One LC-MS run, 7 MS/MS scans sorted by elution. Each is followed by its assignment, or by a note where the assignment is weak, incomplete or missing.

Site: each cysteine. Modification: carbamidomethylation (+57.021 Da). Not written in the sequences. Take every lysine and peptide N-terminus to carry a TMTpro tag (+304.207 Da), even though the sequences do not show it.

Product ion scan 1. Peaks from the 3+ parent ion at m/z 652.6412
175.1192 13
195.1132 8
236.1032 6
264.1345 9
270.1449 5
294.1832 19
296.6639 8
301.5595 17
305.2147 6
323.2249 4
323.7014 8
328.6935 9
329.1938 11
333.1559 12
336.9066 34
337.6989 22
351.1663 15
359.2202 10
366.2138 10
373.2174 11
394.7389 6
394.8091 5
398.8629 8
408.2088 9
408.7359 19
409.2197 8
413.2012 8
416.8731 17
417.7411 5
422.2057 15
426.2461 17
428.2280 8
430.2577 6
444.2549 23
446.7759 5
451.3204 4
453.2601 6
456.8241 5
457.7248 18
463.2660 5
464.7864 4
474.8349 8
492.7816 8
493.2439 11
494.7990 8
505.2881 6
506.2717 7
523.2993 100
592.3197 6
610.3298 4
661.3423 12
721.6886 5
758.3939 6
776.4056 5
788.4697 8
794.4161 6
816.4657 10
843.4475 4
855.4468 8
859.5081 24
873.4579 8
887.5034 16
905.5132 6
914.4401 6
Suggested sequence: RGS(+79.97)SAAAPPSS(+79.97)PPPGR
Estimated confidence: 80%
Not ruled out: RGS(+79.97)SAAAPPS(+79.97)SPPPGR (prob. 10%); RGSS(+79.97)AAAPPSS(+79.97)PPPGR (prob. 10%)
Same sequence; the site is what is uncertain.
Measured neutral mass: 1954.902 Da
Peaks accounted for (top candidate):
175.1192 13 y1
195.1132 8 internal PP
236.1032 6 unknown
264.1345 9 unknown
270.1449 5 unknown
294.1832 19 b3-H3PO4++
296.6639 8 y6-H3PO4++
301.5595 17 unknown
305.2147 6 cleaved tag
323.2249 4 unknown
323.7014 8 unknown
328.6935 9 unknown
329.1938 11 y3
333.1559 12 unknown
336.9066 34 unknown
337.6989 22 b4-H3PO4++
351.1663 15 unknown
359.2202 10 unknown
366.2138 10 unknown
373.2174 11 b5-H3PO4++
394.7389 6 unknown
394.8091 5 unknown
398.8629 8 unknown
408.2088 9 unknown
408.7359 19 b6-H3PO4++
409.2197 8 y4-NH3
413.2012 8 b5-H2O++
416.8731 17 unknown
417.7411 5 unknown
422.2057 15 b5++
426.2461 17 y4
428.2280 8 unknown
430.2577 6 unknown
444.2549 23 b7-H3PO4++
446.7759 5 unknown
451.3204 4 unknown
453.2601 6 unknown
456.8241 5 unknown
457.7248 18 b6++
463.2660 5 unknown
464.7864 4 unknown
474.8349 8 unknown
492.7816 8 b8-H3PO4++
493.2439 11 b7++
494.7990 8 unknown
505.2881 6 unknown
506.2717 7 y5-NH3
523.2993 100 y5
592.3197 6 y6-H3PO4
610.3298 4 unknown
661.3423 12 unknown
721.6886 5 unknown
758.3939 6 unknown
776.4056 5 y8-H3PO4
788.4697 8 unknown
794.4161 6 unknown
816.4657 10 b6-H3PO4
843.4475 4 unknown
855.4468 8 unknown
859.5081 24 unknown
873.4579 8 y9-H3PO4
887.5034 16 b7-H3PO4
905.5132 6 unknown
914.4401 6 b6

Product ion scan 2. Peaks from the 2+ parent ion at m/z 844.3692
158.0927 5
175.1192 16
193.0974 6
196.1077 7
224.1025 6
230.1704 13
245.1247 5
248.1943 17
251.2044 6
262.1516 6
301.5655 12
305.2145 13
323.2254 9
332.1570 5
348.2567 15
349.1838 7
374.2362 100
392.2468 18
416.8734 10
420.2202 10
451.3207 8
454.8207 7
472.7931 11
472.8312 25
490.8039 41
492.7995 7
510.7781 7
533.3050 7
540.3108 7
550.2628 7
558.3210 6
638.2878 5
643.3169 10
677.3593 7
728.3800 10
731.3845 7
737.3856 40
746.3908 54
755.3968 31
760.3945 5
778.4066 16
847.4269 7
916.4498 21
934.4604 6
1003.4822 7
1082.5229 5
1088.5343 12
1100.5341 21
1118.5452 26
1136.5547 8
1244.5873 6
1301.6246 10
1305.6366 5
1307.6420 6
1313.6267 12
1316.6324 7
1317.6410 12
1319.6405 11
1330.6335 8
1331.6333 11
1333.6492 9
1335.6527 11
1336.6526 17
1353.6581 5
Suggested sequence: S(+79.97)PSSS(+79.97)TGSIASSR
Estimated confidence: 75%
Not ruled out: S(+79.97)PSS(+79.97)STGSIASSR (prob. 10%); S(+79.97)PSSST(+79.97)GSIASSR (prob. 5%)
Same sequence; the site is what is uncertain.
Measured neutral mass: 1686.724 Da
Peaks accounted for (top candidate):
158.0927 5 y1-NH3
175.1192 16 y1
193.0974 6 unknown
196.1077 7 unknown
224.1025 6 unknown
230.1704 13 unknown
245.1247 5 y2-NH3
248.1943 17 unknown
251.2044 6 unknown
262.1516 6 y2
301.5655 12 unknown
305.2145 13 cleaved tag
323.2254 9 unknown
332.1570 5 y3-NH3
348.2567 15 unknown
349.1838 7 y3
374.2362 100 unknown
392.2468 18 unknown
416.8734 10 unknown
420.2202 10 y4
451.3207 8 unknown
454.8207 7 unknown
472.7931 11 unknown
472.8312 25 unknown
490.8039 41 unknown
492.7995 7 unknown
510.7781 7 unknown
533.3050 7 y5
540.3108 7 unknown
550.2628 7 unknown
558.3210 6 b3-H3PO4
638.2878 5 b3-H2O
643.3169 10 unknown
677.3593 7 y7
728.3800 10 unknown
731.3845 7 unknown
737.3856 40 unknown
746.3908 54 unknown
755.3968 31 unknown
760.3945 5 y8-H2O
778.4066 16 y8
847.4269 7 y9-H3PO4
916.4498 21 unknown
934.4604 6 y10-H3PO4
1003.4822 7 unknown
1082.5229 5 unknown
1088.5343 12 unknown
1100.5341 21 unknown
1118.5452 26 y12-H3PO4
1136.5547 8 unknown
1244.5873 6 unknown
1301.6246 10 unknown
1305.6366 5 unknown
1307.6420 6 unknown
1313.6267 12 unknown
1316.6324 7 unknown
1317.6410 12 unknown
1319.6405 11 unknown
1330.6335 8 unknown
1331.6333 11 unknown
1333.6492 9 unknown
1335.6527 11 unknown
1336.6526 17 unknown
1353.6581 5 unknown

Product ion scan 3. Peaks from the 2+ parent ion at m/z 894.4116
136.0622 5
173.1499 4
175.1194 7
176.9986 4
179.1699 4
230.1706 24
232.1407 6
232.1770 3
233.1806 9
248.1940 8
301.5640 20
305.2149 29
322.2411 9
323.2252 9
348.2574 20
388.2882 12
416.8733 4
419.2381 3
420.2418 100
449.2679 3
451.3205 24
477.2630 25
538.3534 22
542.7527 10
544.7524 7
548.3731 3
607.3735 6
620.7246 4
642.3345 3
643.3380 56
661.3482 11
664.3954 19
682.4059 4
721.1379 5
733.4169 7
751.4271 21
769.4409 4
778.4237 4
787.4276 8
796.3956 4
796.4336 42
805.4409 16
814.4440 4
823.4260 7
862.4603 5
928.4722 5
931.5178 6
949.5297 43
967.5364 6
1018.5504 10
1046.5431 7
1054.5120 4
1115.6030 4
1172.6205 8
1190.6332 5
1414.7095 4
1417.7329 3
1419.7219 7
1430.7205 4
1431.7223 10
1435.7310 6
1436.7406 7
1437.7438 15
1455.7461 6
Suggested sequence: DGPS(+79.97)PTSGS(+79.97)SK
Estimated confidence: 90%
Calculated monoisotopic mass: 1786.8037 Da
Measured neutral mass: 1786.809 Da
Peaks accounted for:
136.0622 5 unknown
173.1499 4 unknown
175.1194 7 unknown
176.9986 4 unknown
179.1699 4 unknown
230.1706 24 unknown
232.1407 6 unknown
232.1770 3 unknown
233.1806 9 unknown
248.1940 8 unknown
301.5640 20 unknown
305.2149 29 cleaved tag
322.2411 9 unknown
323.2252 9 unknown
348.2574 20 unknown
388.2882 12 unknown
416.8733 4 unknown
419.2381 3 unknown
420.2418 100 b1
449.2679 3 a2
451.3205 24 y1
477.2630 25 b2
538.3534 22 y2
542.7527 10 unknown
544.7524 7 unknown
548.3731 3 unknown
607.3735 6 y3-H3PO4
620.7246 4 unknown
642.3345 3 unknown
643.3380 56 b4-H3PO4
661.3482 11 unknown
664.3954 19 y4-H3PO4
682.4059 4 unknown
721.1379 5 unknown
733.4169 7 unknown
751.4271 21 y5-H3PO4
769.4409 4 unknown
778.4237 4 unknown
787.4276 8 unknown
796.3956 4 unknown
796.4336 42 unknown
805.4409 16 unknown
814.4440 4 unknown
823.4260 7 unknown
862.4603 5 unknown
928.4722 5 b7-H3PO4
931.5178 6 unknown
949.5297 43 y7-H3PO4
967.5364 6 unknown
1018.5504 10 unknown
1046.5431 7 unknown
1054.5120 4 unknown
1115.6030 4 unknown
1172.6205 8 unknown
1190.6332 5 unknown
1414.7095 4 unknown
1417.7329 3 unknown
1419.7219 7 unknown
1430.7205 4 unknown
1431.7223 10 unknown
1435.7310 6 unknown
1436.7406 7 unknown
1437.7438 15 unknown
1455.7461 6 unknown

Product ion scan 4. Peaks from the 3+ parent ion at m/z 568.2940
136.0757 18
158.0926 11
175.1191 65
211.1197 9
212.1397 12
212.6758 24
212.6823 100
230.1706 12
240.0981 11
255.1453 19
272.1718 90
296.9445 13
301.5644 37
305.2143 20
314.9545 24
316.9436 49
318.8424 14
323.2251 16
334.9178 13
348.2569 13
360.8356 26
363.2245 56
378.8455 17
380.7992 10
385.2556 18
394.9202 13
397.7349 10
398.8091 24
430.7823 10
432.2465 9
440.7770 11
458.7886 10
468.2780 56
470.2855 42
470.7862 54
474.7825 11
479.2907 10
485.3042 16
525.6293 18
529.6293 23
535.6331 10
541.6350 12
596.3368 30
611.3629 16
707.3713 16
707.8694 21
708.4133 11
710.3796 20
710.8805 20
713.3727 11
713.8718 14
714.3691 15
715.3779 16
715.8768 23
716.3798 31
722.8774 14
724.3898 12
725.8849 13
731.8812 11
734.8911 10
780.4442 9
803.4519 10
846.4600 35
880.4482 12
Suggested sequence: YQQSS(+79.97)PSRLPR
Estimated confidence: 95%
Calculated monoisotopic mass: 1701.8524 Da
Measured neutral mass: 1701.860 Da
Peaks accounted for:
136.0757 18 immonium Y
158.0926 11 y1-NH3
175.1191 65 y1
211.1197 9 unknown
212.1397 12 unknown
212.6758 24 unknown
212.6823 100 unknown
230.1706 12 unknown
240.0981 11 unknown
255.1453 19 y2-NH3
272.1718 90 y2
296.9445 13 unknown
301.5644 37 unknown
305.2143 20 cleaved tag
314.9545 24 unknown
316.9436 49 unknown
318.8424 14 unknown
323.2251 16 unknown
334.9178 13 unknown
348.2569 13 unknown
360.8356 26 unknown
363.2245 56 y6++
378.8455 17 unknown
380.7992 10 unknown
385.2556 18 y3
394.9202 13 unknown
397.7349 10 y7-H3PO4++
398.8091 24 unknown
430.7823 10 unknown
432.2465 9 unknown
440.7770 11 unknown
458.7886 10 unknown
468.2780 56 b1
470.2855 42 unknown
470.7862 54 unknown
474.7825 11 unknown
479.2907 10 unknown
485.3042 16 unknown
525.6293 18 unknown
529.6293 23 unknown
535.6331 10 precursor-H3PO4+++
541.6350 12 unknown
596.3368 30 b2
611.3629 16 y5-NH3
707.3713 16 b3-NH3
707.8694 21 unknown
708.4133 11 y6-NH3
710.3796 20 unknown
710.8805 20 unknown
713.3727 11 unknown
713.8718 14 unknown
714.3691 15 unknown
715.3779 16 unknown
715.8768 23 unknown
716.3798 31 unknown
722.8774 14 unknown
724.3898 12 b3
725.8849 13 unknown
731.8812 11 unknown
734.8911 10 unknown
780.4442 9 unknown
803.4519 10 unknown
846.4600 35 unknown
880.4482 12 b5-H3PO4

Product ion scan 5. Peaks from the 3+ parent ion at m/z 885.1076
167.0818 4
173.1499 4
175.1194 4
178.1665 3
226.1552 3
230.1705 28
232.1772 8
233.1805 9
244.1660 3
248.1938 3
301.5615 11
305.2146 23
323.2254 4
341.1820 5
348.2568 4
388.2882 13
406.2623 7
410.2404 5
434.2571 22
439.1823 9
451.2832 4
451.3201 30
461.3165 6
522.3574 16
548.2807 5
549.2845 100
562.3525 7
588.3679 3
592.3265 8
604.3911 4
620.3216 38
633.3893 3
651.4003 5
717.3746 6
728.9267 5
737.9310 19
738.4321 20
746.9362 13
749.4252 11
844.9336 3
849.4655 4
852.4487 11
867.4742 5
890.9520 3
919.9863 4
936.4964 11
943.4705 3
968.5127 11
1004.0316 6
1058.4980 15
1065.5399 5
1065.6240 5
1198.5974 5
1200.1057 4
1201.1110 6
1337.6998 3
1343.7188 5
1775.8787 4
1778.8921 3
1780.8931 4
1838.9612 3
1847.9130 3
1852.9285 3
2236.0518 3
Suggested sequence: EDAPPEDKES(+79.97)ESEAK
Estimated confidence: 99%
Calculated monoisotopic mass: 2652.2989 Da
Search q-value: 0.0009
Measured neutral mass: 2652.301 Da
Peaks accounted for:
167.0818 4 unknown
173.1499 4 unknown
175.1194 4 unknown
178.1665 3 unknown
226.1552 3 unknown
230.1705 28 unknown
232.1772 8 unknown
233.1805 9 unknown
244.1660 3 unknown
248.1938 3 unknown
301.5615 11 unknown
305.2146 23 cleaved tag
323.2254 4 unknown
341.1820 5 unknown
348.2568 4 unknown
388.2882 13 unknown
406.2623 7 a1
410.2404 5 unknown
434.2571 22 b1
439.1823 9 internal PPED
451.2832 4 unknown
451.3201 30 y1
461.3165 6 unknown
522.3574 16 y2
548.2807 5 unknown
549.2845 100 b2
562.3525 7 internal KE
588.3679 3 unknown
592.3265 8 a3
604.3911 4 unknown
620.3216 38 b3
633.3893 3 y3-H2O
651.4003 5 y3
717.3746 6 b4
728.9267 5 unknown
737.9310 19 unknown
738.4321 20 y4
746.9362 13 unknown
749.4252 11 y8-H3PO4++
844.9336 3 b10-H3PO4++
849.4655 4 y5-H2O
852.4487 11 precursor-H3PO4+++
867.4742 5 y5
890.9520 3 unknown
919.9863 4 y11-H3PO4++
936.4964 11 y6-H3PO4
943.4705 3 b6
968.5127 11 y12-H3PO4++
1004.0316 6 y13-H3PO4++
1058.4980 15 b7
1065.5399 5 y7-H3PO4
1065.6240 5 unknown
1198.5974 5 unknown
1200.1057 4 unknown
1201.1110 6 unknown
1337.6998 3 unknown
1343.7188 5 unknown
1775.8787 4 unknown
1778.8921 3 unknown
1780.8931 4 unknown
1838.9612 3 y11-H3PO4
1847.9130 3 unknown
1852.9285 3 unknown
2236.0518 3 unknown

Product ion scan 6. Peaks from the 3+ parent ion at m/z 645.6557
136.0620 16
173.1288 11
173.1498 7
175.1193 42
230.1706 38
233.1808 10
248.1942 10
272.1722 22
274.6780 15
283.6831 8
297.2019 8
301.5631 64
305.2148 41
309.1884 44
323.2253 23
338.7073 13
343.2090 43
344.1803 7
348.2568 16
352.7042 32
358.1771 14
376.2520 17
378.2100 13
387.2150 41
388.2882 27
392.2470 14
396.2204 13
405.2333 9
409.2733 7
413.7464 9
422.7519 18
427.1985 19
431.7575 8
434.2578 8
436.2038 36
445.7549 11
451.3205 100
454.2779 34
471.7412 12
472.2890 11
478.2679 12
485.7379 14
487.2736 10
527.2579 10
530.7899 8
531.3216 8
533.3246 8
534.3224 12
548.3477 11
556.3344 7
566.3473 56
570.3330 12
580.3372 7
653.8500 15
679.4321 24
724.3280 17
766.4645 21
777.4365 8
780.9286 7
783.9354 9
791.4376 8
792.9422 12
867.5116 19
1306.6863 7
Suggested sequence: SRS(+79.97)SS(+79.97)VTSIDK
Estimated confidence: 90%
Calculated monoisotopic mass: 1933.9408 Da
Measured neutral mass: 1933.945 Da
Peaks accounted for:
136.0620 16 unknown
173.1288 11 unknown
173.1498 7 unknown
175.1193 42 unknown
230.1706 38 unknown
233.1808 10 unknown
248.1942 10 unknown
272.1722 22 unknown
274.6780 15 b2++
283.6831 8 unknown
297.2019 8 unknown
301.5631 64 unknown
305.2148 41 cleaved tag
309.1884 44 b3-H3PO4++
323.2253 23 unknown
338.7073 13 unknown
343.2090 43 unknown
344.1803 7 unknown
348.2568 16 unknown
352.7042 32 b4-H3PO4++
358.1771 14 b3++
376.2520 17 unknown
378.2100 13 unknown
387.2150 41 unknown
388.2882 27 unknown
392.2470 14 b1
396.2204 13 unknown
405.2333 9 unknown
409.2733 7 unknown
413.7464 9 unknown
422.7519 18 unknown
427.1985 19 unknown
431.7575 8 unknown
434.2578 8 y5++
436.2038 36 b5-H3PO4++
445.7549 11 unknown
451.3205 100 y1
454.2779 34 unknown
471.7412 12 unknown
472.2890 11 unknown
478.2679 12 unknown
485.7379 14 b6-H3PO4++
487.2736 10 unknown
527.2579 10 unknown
530.7899 8 unknown
531.3216 8 b2-NH3
533.3246 8 unknown
534.3224 12 unknown
548.3477 11 b2
556.3344 7 unknown
566.3473 56 y2
570.3330 12 unknown
580.3372 7 unknown
653.8500 15 unknown
679.4321 24 y3
724.3280 17 unknown
766.4645 21 y4
777.4365 8 unknown
780.9286 7 unknown
783.9354 9 unknown
791.4376 8 unknown
792.9422 12 unknown
867.5116 19 y5
1306.6863 7 unknown

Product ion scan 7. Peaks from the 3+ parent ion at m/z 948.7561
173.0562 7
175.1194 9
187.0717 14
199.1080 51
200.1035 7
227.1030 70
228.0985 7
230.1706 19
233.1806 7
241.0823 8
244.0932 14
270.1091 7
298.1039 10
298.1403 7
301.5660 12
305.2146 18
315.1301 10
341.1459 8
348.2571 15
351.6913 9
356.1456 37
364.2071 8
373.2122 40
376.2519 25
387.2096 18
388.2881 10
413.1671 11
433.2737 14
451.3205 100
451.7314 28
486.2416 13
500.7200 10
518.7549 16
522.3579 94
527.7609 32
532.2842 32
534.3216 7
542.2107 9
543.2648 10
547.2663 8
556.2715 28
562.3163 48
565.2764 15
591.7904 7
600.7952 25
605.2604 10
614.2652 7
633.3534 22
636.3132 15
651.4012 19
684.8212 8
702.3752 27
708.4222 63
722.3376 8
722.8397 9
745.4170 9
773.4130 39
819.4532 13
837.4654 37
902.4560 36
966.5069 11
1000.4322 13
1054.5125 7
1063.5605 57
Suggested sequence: AGEAS(+79.97)AEST(+79.97)GAADGAAPEEGEAK
Estimated confidence: 60%
Not ruled out: AGEAS(+79.97)AES(+79.97)TGAADGAAPEEGEAK (prob. 40%)
Same sequence; the site is what is uncertain.
Measured neutral mass: 2843.246 Da
Peaks accounted for (top candidate):
173.0562 7 internal DG
175.1194 9 unknown
187.0717 14 internal GE
199.1080 51 internal PE-CO
200.1035 7 internal GAA
227.1030 70 internal PE
228.0985 7 unknown
230.1706 19 unknown
233.1806 7 unknown
241.0823 8 unknown
244.0932 14 internal ADG
270.1091 7 unknown
298.1039 10 unknown
298.1403 7 internal APE
301.5660 12 unknown
305.2146 18 cleaved tag
315.1301 10 internal GAAD
341.1459 8 unknown
348.2571 15 a1
351.6913 9 unknown
356.1456 37 internal PEE
364.2071 8 unknown
373.2122 40 unknown
376.2519 25 b1
387.2096 18 unknown
388.2881 10 unknown
413.1671 11 internal PEEG
433.2737 14 b2
451.3205 100 y1
451.7314 28 unknown
486.2416 13 unknown
500.7200 10 unknown
518.7549 16 unknown
522.3579 94 y2
527.7609 32 unknown
532.2842 32 y7++
534.3216 7 a3
542.2107 9 internal PEEGE
543.2648 10 unknown
547.2663 8 unknown
556.2715 28 unknown
562.3163 48 b3
565.2764 15 unknown
591.7904 7 unknown
600.7952 25 unknown
605.2604 10 unknown
614.2652 7 unknown
633.3534 22 b4
636.3132 15 unknown
651.4012 19 y3
684.8212 8 unknown
702.3752 27 b5-H3PO4
708.4222 63 y4
722.3376 8 unknown
722.8397 9 unknown
745.4170 9 unknown
773.4130 39 b6-H3PO4
819.4532 13 y5-H2O
837.4654 37 y5
902.4560 36 b7-H3PO4
966.5069 11 y6
1000.4322 13 b7
1054.5125 7 unknown
1063.5605 57 y7

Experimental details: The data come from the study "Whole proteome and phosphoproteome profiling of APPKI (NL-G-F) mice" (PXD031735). Sampled organism(s): Mus musculus. Recorded for this sample: material: brain. The proteins were cleaved with trypsin. The measurements used Q Exactive HF as the mass spectrometer and HCD for fragmentation.